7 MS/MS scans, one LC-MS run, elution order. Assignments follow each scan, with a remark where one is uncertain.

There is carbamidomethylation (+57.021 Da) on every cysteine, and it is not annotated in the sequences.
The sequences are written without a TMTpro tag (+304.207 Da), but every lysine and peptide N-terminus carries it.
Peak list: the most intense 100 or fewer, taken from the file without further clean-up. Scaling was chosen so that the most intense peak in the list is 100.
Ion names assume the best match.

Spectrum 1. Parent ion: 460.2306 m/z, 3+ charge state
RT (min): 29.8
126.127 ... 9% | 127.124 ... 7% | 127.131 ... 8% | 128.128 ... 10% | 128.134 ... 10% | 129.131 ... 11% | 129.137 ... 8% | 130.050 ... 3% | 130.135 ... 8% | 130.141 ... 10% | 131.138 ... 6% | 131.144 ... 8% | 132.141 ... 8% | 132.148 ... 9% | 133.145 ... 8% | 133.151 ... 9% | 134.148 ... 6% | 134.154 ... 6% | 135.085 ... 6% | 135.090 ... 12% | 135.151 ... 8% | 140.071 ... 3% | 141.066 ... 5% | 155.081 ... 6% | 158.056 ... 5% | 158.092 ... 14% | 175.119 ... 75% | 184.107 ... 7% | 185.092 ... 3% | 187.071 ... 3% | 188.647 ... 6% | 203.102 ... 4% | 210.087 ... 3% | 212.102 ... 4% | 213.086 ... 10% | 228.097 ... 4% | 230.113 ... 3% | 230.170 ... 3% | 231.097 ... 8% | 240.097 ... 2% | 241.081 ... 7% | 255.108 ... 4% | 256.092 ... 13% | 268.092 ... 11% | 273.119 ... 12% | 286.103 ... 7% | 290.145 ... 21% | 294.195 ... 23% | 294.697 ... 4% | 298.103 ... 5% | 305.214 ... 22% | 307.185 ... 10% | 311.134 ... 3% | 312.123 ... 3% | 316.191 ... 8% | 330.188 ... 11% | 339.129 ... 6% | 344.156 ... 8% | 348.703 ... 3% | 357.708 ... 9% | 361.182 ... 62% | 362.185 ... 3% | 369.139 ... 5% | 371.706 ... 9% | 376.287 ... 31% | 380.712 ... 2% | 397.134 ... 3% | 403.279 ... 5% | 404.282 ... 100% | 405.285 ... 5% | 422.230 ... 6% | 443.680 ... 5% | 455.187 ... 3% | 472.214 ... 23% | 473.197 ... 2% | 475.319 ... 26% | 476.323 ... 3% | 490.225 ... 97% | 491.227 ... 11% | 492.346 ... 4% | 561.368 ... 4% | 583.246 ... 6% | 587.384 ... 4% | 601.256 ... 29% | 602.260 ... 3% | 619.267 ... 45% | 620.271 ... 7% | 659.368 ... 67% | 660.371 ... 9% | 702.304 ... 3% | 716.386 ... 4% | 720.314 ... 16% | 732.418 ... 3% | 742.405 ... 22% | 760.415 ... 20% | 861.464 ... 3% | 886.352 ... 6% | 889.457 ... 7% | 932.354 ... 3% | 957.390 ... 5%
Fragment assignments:
- y1 +R, 175.119
- y2 +D, 290.145
- y3 +A, 361.182
- y4 +E, 490.225
- y5 +E, 619.267
- y6 +T, 720.314
- b1 +V, 404.282
- b2 +A, 475.319
- b4 +S(-18.01)D, 659.368
- b5 +T, 760.415
- b6 +E, 889.457
- y1-NH3, 158.092
- y2-NH3, 273.119
- y3-NH3, 344.156
- y4-H2O, 472.214
- y4-NH3, 473.197
- y5-H2O, 601.256
- y6-H2O, 702.304
- y8-H2O, 886.352
- y8-H2O 2+, 443.680
- y9-H2O, 957.390
- b5-H2O, 742.405
- a1, 376.287
- a5, 732.418
- a6, 861.464
- AS(-18.01) internal, 141.066
- AD internal, 187.071
- TE-CO internal, 203.102
- TE-H2O internal, 213.086
- TE internal, 231.097
- AS(-18.01)D internal, 256.092
- S(-18.01)DT-H2O internal, 268.092
- S(-18.01)DT internal, 286.103
- intact tag, 305.214
- reporter ion, 126.127
- reporter ion, 127.124
- reporter ion, 127.131
- reporter ion, 128.128
- reporter ion, 128.134
- reporter ion, 129.131
- reporter ion, 129.137
- reporter ion, 130.135
- reporter ion, 130.141
- reporter ion, 131.138
- reporter ion, 131.144
- reporter ion, 132.141
- reporter ion, 132.148
- reporter ion, 133.145
- reporter ion, 133.151
- reporter ion, 134.148
- reporter ion, 134.154
- reporter ion, 135.151
- y3 13C, 362.185
- b1 13C, 405.285
- b2 13C, 476.323
- y4 13C, 491.227
- y5-H2O 13C, 602.260
- y5 13C, 620.271
- b4 13C, 660.371
Interpretation: VAS(-18.01)DTEEADR (good); or VASD(-18.01)TEEADR (speculative)

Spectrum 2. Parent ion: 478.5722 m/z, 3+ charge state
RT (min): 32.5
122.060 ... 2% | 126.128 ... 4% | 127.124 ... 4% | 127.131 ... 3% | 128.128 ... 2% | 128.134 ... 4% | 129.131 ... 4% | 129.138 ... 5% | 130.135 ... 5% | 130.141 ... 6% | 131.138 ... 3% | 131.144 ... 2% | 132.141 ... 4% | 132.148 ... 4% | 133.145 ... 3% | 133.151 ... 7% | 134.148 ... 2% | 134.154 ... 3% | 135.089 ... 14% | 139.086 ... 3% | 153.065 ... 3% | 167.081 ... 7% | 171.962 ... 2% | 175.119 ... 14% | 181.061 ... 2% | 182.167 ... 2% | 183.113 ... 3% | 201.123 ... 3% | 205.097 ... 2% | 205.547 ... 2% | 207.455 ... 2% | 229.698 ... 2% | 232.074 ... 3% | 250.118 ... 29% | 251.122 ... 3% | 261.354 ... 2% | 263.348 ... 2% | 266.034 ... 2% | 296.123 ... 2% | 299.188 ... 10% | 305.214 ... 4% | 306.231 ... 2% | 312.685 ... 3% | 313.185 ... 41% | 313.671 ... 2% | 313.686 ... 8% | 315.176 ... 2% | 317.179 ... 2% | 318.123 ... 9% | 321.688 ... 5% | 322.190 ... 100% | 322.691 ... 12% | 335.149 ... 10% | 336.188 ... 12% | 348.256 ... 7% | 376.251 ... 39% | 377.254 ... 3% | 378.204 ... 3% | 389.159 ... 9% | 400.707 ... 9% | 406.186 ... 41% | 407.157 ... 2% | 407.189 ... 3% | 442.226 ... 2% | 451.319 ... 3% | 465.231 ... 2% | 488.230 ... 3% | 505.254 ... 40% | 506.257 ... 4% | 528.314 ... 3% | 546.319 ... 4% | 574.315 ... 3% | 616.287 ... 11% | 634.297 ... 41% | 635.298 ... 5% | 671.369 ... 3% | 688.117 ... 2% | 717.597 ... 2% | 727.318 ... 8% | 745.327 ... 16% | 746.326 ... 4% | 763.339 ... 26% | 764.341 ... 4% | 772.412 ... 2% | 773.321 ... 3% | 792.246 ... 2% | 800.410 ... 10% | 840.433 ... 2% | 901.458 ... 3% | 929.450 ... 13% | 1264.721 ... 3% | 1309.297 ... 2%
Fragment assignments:
- y1 +R, 175.119
- y2 +C, 335.149
- y3 +A, 406.186
- y4 +V, 505.254
- y5 +E, 634.297
- y6 +E, 763.339
- b1 +A, 376.251
- b3 +ES(-18.01), 574.315
- b4 +P, 671.369
- b5 +E, 800.410
- b6 +E, 929.450
- y2-NH3, 318.123
- y3-NH3, 389.159
- y4-NH3, 488.230
- y5-H2O, 616.287
- y6-H2O, 745.327
- a1, 348.256
- a3, 546.319
- a5, 772.412
- a6, 901.458
- S(-18.01)P-CO internal, 139.086
- S(-18.01)P internal, 167.081
- AC internal, 232.074
- ES(-18.01)P internal, 296.123
- intact tag, 305.214
- reporter ion, 126.128
- reporter ion, 127.124
- reporter ion, 127.131
- reporter ion, 128.128
- reporter ion, 128.134
- reporter ion, 129.131
- reporter ion, 129.138
- reporter ion, 130.135
- reporter ion, 130.141
- reporter ion, 131.138
- reporter ion, 131.144
- reporter ion, 132.141
- reporter ion, 132.148
- reporter ion, 133.145
- reporter ion, 133.151
- reporter ion, 134.148
- reporter ion, 134.154
- b1 13C, 377.254
- y3 13C, 407.189
- y4 13C, 506.257
- y5 13C, 635.298
- y6-H2O 13C, 746.326
- y6 13C, 764.341
Interpretation: AES(-18.01)PEEVACR (fair); or AE(-18.01)SPEEVACR (speculative)

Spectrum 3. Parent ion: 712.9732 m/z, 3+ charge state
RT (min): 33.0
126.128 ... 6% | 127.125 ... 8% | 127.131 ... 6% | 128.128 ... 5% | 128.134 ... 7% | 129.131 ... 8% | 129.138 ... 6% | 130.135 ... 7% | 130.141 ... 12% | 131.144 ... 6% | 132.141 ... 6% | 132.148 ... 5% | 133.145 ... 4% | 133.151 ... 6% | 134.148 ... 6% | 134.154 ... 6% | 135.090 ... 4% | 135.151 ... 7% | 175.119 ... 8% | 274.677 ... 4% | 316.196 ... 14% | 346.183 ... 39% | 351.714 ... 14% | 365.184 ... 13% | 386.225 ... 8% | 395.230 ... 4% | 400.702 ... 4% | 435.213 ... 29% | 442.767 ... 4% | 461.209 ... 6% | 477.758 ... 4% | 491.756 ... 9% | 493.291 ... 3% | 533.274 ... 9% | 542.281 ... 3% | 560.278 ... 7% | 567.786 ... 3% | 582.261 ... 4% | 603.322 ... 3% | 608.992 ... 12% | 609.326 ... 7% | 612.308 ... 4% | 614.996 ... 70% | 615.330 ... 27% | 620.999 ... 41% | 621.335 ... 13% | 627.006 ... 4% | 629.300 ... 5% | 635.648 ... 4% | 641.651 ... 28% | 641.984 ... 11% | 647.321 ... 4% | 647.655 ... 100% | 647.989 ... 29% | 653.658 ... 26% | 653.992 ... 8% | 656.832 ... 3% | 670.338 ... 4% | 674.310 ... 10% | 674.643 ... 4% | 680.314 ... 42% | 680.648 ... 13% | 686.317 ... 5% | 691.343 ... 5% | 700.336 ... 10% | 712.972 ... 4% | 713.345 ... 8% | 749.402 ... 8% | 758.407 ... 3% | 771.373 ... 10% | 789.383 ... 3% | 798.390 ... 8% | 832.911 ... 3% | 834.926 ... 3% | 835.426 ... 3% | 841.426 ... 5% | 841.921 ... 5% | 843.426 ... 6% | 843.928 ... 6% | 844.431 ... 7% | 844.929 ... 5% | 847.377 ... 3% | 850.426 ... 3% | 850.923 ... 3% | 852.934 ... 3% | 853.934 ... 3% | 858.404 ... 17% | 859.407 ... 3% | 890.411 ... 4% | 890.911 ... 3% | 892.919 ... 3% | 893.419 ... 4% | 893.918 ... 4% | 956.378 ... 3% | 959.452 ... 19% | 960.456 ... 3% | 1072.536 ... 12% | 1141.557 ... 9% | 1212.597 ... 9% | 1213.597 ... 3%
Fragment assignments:
- y1 +R, 175.119
- y3 +GN, 346.183
- y4 +D, 461.209
- y5 +V, 560.278
- y9, 956.378
- b2 2+ +SR, 274.677
- b3 2+ +T(+79.97), 365.184
- b4 2+ +A, 400.702
- y6-H3PO4, 629.300
- y7-H3PO4, 700.336
- y8-H3PO4, 771.373
- y9-H3PO4, 858.404
- y10-H3PO4, 959.452
- y11-H3PO4, 1072.536
- b3-H3PO4 2+, 316.196
- b4-H3PO4 2+, 351.714
- b5-H3PO4 2+, 435.213
- b6-H3PO4 2+, 491.756
- b7-H3PO4 2+, 542.281
- b7-H2O 2+, 582.261
- b10-H3PO4 2+, 656.832
- b13-H3PO4 2+, 847.377
- parent-H3PO4 3+, 680.314
- parent 3+, 712.972
- reporter ion, 126.128
- reporter ion, 127.125
- reporter ion, 127.131
- reporter ion, 128.128
- reporter ion, 128.134
- reporter ion, 129.131
- reporter ion, 129.138
- reporter ion, 130.135
- reporter ion, 130.141
- reporter ion, 131.144
- reporter ion, 132.141
- reporter ion, 132.148
- reporter ion, 133.145
- reporter ion, 133.151
- reporter ion, 134.148
- reporter ion, 134.154
- reporter ion, 135.151
- parent-H3PO4 3+ 13C, 680.648
- y9-H3PO4 13C, 859.407
- y10-H3PO4 13C, 960.456
Interpretation: SRT(+79.97)AS(+79.97)LTSAAS(+79.97)VDGNR (tentative); or S(+79.97)RTAS(+79.97)LTSAAS(+79.97)VDGNR (tentative)

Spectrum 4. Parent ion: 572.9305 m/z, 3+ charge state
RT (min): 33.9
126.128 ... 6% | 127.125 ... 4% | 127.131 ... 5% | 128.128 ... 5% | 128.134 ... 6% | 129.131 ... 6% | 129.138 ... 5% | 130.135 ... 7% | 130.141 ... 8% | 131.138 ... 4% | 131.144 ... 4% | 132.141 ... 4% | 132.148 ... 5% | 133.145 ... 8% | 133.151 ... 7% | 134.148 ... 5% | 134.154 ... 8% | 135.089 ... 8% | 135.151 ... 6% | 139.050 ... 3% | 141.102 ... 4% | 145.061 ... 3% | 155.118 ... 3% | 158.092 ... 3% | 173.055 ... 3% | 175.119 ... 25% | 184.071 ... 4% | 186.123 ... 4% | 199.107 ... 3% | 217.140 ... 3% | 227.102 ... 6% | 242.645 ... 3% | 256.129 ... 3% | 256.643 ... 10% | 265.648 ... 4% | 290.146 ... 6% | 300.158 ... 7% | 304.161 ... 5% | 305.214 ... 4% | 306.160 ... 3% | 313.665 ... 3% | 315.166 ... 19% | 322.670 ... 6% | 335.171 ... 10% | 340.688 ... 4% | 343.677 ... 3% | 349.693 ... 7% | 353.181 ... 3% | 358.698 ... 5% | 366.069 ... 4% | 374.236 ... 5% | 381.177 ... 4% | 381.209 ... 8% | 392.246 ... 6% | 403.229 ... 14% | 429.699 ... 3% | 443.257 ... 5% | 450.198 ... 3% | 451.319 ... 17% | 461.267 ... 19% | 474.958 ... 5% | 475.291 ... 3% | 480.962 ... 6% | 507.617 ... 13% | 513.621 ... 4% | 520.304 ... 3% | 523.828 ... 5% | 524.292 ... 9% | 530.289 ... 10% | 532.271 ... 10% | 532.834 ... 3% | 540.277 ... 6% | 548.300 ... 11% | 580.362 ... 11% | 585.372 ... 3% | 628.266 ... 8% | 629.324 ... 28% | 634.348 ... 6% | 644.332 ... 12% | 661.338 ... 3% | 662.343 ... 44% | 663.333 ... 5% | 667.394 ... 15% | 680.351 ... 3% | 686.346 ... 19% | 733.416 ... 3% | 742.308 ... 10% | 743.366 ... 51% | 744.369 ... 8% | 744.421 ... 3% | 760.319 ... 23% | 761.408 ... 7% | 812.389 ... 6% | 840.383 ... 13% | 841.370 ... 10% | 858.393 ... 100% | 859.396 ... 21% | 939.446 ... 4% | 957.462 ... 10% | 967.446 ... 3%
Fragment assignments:
- y1 +R, 175.119
- y2 +D, 290.146
- y3 +L, 403.229
- y4 +E, 532.271
- y5 +P, 629.324
- y5 2+, 315.166
- y6 +G, 686.346
- y6 2+, 343.677
- y7 +G, 743.366
- y8 +N(+0.98), 858.393
- y8 2+, 429.699
- y9 +V, 957.462
- b1 +S, 392.246
- b4 +S(+79.97)SN, 760.319
- y1-NH3, 158.092
- y5-H2O 2+, 306.160
- y8-H2O, 840.383
- y9-H2O, 939.446
- b2-H3PO4, 461.267
- b3-H3PO4, 548.300
- b3-H2O, 628.266
- b4-H3PO4, 662.343
- b4-H2O, 742.308
- b5-H3PO4, 761.408
- b5-H2O, 841.370
- N(+0.98)G-CO internal, 145.061
- N(+0.98)G internal, 173.055
- PE-CO internal, 199.107
- PE internal, 227.102
- intact tag, 305.214
- reporter ion, 126.128
- reporter ion, 127.125
- reporter ion, 127.131
- reporter ion, 128.128
- reporter ion, 128.134
- reporter ion, 129.131
- reporter ion, 129.138
- reporter ion, 130.135
- reporter ion, 130.141
- reporter ion, 131.138
- reporter ion, 131.144
- reporter ion, 132.141
- reporter ion, 132.148
- reporter ion, 133.145
- reporter ion, 133.151
- reporter ion, 134.148
- reporter ion, 134.154
- reporter ion, 135.151
- y7 13C, 744.369
- y8 13C, 859.396
Interpretation: SS(+79.97)SNVN(+0.98)GGPELDR (good)

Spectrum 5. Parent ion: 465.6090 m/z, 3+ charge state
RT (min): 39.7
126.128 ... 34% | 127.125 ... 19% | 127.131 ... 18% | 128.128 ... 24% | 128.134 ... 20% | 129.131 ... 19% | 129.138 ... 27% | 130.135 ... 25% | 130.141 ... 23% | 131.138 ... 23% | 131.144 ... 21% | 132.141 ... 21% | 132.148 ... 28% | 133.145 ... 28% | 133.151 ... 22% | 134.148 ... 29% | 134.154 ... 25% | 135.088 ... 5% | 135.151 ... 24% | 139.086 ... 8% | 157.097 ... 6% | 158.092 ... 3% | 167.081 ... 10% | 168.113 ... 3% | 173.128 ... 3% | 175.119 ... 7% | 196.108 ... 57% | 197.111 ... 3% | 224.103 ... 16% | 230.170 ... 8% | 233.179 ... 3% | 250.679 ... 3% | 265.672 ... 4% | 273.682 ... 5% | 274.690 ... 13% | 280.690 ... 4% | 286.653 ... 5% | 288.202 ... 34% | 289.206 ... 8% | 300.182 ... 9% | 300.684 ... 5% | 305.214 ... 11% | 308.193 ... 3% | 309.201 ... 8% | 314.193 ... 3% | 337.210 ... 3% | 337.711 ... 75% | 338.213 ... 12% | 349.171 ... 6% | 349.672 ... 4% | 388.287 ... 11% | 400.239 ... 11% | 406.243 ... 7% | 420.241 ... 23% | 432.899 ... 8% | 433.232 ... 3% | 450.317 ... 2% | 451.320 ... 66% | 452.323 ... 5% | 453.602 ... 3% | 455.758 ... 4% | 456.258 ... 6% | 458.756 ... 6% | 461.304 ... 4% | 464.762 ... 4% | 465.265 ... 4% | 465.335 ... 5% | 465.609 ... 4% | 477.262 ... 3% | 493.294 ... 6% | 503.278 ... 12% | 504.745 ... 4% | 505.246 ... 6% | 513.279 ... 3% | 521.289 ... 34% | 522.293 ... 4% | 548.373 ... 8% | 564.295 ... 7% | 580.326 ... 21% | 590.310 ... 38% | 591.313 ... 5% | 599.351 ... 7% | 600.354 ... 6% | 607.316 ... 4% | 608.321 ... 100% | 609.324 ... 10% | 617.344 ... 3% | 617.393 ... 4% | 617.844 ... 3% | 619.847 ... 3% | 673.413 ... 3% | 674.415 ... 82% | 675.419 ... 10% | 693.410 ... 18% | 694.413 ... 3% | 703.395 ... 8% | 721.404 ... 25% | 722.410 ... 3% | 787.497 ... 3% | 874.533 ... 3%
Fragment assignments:
- y1 +K, 451.320
- y2 +P, 548.373
- y2 2+, 274.690
- y3 +S(-18.01), 617.393
- y3 2+, 309.201
- y4 +G, 674.415
- y4 2+, 337.711
- y5 +L, 787.497
- y6 +S, 874.533
- b1 +D, 420.241
- b2 +T, 521.289
- b3 +S, 608.321
- b4 +L, 721.404
- b2-H2O, 503.278
- b3-H2O, 590.310
- b4-H2O, 703.395
- a2, 493.294
- a3, 580.326
- a4, 693.410
- parent 3+, 465.609
- S(-18.01)P-CO internal, 139.086
- S(-18.01)P internal, 167.081
- GS(-18.01)P internal, 224.103
- intact tag, 305.214
- reporter ion, 126.128
- reporter ion, 127.125
- reporter ion, 127.131
- reporter ion, 128.128
- reporter ion, 128.134
- reporter ion, 129.131
- reporter ion, 129.138
- reporter ion, 130.135
- reporter ion, 130.141
- reporter ion, 131.138
- reporter ion, 131.144
- reporter ion, 132.141
- reporter ion, 132.148
- reporter ion, 133.145
- reporter ion, 133.151
- reporter ion, 134.148
- reporter ion, 134.154
- reporter ion, 135.151
- y4 2+ 13C, 338.213
- y1 13C, 452.323
- b2 13C, 522.293
- b3-H2O 13C, 591.313
- b3 13C, 609.324
- y4 13C, 675.419
- a4 13C, 694.413
- b4 13C, 722.410
Interpretation: DTSLGS(-18.01)PK (good)

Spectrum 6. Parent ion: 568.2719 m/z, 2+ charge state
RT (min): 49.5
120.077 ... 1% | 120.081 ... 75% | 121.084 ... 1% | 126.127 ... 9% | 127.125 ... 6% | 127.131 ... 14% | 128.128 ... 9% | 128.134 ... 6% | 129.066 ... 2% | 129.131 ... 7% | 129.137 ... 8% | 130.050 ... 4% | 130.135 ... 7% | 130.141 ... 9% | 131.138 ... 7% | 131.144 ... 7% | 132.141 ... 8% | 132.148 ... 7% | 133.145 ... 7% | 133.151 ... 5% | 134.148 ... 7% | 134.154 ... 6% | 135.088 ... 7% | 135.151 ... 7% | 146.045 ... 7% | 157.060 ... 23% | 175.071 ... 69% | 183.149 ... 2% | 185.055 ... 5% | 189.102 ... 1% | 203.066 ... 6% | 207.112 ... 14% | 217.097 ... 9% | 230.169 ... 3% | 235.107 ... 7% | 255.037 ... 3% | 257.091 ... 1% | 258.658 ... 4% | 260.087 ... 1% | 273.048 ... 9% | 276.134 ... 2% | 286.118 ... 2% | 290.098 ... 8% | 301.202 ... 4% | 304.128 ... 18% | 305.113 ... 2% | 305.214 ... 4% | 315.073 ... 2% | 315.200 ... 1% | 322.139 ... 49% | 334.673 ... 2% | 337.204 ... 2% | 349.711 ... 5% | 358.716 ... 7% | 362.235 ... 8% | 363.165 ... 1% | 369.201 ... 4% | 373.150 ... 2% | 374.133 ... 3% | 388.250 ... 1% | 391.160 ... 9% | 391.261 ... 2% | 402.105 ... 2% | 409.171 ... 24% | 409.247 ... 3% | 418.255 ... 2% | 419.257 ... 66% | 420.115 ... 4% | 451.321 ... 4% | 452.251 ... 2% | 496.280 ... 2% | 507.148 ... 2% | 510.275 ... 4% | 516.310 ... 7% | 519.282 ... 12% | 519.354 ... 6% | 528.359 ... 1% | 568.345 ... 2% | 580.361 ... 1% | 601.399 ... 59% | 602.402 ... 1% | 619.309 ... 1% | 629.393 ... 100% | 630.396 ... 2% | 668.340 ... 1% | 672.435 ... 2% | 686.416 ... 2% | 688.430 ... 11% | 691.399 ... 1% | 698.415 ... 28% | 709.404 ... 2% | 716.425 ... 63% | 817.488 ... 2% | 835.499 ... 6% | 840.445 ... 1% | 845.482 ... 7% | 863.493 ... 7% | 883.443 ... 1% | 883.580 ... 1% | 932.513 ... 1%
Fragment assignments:
- y2 +S(+79.97)S, 273.048
- y3 +F, 420.115
- y4 +S, 507.148
- b1 +G, 362.235
- b2 +G, 419.257
- b3 +P, 516.310
- b4 +I, 629.393
- b5 +S, 716.425
- b6 +F, 863.493
- y2-H3PO4, 175.071
- y2-H2O, 255.037
- y3-H3PO4, 322.139
- y3-H2O, 402.105
- y4-H3PO4, 409.171
- y6-H3PO4, 619.309
- b5-H2O, 698.415
- b6-H2O, 845.482
- b7-H3PO4, 932.513
- a2, 391.261
- a4, 601.399
- a5, 688.430
- a6, 835.499
- parent-H3PO4 2+, 519.282
- SF-CO internal, 207.112
- SF-H2O internal, 217.097
- SF internal, 235.107
- FS(+79.97) internal, 315.073
- imm F, 120.081
- intact tag, 305.214
- reporter ion, 126.127
- reporter ion, 127.125
- reporter ion, 127.131
- reporter ion, 128.128
- reporter ion, 128.134
- reporter ion, 129.131
- reporter ion, 129.137
- reporter ion, 130.135
- reporter ion, 130.141
- reporter ion, 131.138
- reporter ion, 131.144
- reporter ion, 132.141
- reporter ion, 132.148
- reporter ion, 133.145
- reporter ion, 133.151
- reporter ion, 134.148
- reporter ion, 134.154
- reporter ion, 135.151
- imm F 13C, 121.084
- a4 13C, 602.402
- b4 13C, 630.396
Interpretation: GGPISFS(+79.97)S (good)

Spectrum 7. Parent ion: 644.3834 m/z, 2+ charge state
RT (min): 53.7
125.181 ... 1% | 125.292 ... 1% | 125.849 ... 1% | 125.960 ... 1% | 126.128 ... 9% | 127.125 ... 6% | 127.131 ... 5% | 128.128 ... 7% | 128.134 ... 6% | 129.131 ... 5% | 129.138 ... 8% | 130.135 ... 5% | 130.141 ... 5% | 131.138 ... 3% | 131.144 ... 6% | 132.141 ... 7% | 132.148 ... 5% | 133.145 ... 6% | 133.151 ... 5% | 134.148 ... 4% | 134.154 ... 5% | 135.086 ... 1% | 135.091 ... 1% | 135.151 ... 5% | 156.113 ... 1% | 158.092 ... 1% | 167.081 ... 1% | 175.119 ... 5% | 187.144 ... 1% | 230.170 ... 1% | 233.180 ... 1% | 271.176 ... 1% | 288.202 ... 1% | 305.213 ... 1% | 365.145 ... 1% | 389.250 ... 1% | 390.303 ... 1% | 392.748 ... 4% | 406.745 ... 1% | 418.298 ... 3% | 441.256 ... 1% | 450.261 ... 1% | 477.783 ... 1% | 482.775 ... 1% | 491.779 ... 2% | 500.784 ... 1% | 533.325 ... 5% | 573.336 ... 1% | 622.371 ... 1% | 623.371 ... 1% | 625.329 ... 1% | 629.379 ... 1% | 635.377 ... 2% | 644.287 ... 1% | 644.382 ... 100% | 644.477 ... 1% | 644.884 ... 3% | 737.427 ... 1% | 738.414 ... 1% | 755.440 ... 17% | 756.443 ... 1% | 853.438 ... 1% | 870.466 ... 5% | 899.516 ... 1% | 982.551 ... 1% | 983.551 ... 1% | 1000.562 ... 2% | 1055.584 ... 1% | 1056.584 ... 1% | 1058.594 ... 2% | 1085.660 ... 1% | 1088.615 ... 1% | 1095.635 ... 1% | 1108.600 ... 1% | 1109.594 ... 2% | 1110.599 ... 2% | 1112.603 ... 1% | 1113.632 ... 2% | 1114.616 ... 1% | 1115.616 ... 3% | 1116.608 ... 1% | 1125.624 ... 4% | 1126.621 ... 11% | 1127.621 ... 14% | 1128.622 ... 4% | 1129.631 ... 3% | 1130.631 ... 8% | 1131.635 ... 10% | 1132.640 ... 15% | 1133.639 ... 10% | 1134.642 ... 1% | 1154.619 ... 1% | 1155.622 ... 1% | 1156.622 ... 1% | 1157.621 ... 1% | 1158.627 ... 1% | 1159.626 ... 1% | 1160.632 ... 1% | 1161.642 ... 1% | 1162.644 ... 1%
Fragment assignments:
- y1 +R, 175.119
- y2 +L, 288.202
- y3 +T, 389.250
- y5 +PS, 573.336
- y7 +IS(-18.01), 755.440
- y8 +D, 870.466
- b1 +I, 418.298
- b2 +D, 533.325
- b6, 899.516
- b7 +T, 1000.562
- y1-NH3, 158.092
- y2-NH3, 271.176
- y6-NH3, 625.329
- y7-H2O, 737.427
- y7-NH3, 738.414
- y8-NH3, 853.438
- b7-H2O, 982.551
- b8-H2O, 1095.635
- a1, 390.303
- parent-H2O 2+, 635.377
- parent 2+, 644.382
- intact tag, 305.213
- reporter ion, 126.128
- reporter ion, 127.125
- reporter ion, 127.131
- reporter ion, 128.128
- reporter ion, 128.134
- reporter ion, 129.131
- reporter ion, 129.138
- reporter ion, 130.135
- reporter ion, 130.141
- reporter ion, 131.138
- reporter ion, 131.144
- reporter ion, 132.141
- reporter ion, 132.148
- reporter ion, 133.145
- reporter ion, 133.151
- reporter ion, 134.148
- reporter ion, 134.154
- reporter ion, 135.151
- parent 2+ 13C, 644.884
- y7 13C, 756.443
- b7-H2O 13C, 983.551
Interpretation: IDIS(-18.01)PSTLR (fair); or IDISPS(-18.01)TLR (speculative)

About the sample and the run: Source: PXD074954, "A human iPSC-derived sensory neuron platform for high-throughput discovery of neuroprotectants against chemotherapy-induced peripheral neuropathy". Organism of origin: Homo sapiens. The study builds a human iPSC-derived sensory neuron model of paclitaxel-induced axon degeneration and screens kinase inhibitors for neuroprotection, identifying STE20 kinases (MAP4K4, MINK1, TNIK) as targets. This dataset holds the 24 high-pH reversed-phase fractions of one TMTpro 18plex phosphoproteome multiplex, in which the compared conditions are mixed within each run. Sample details: run type: fraction series; extract: Fe-NTA phosphopeptide enrichment; fraction: 18. Digestion protease: trypsin. Fragmentation: HCD; instrument: Orbitrap Ascend.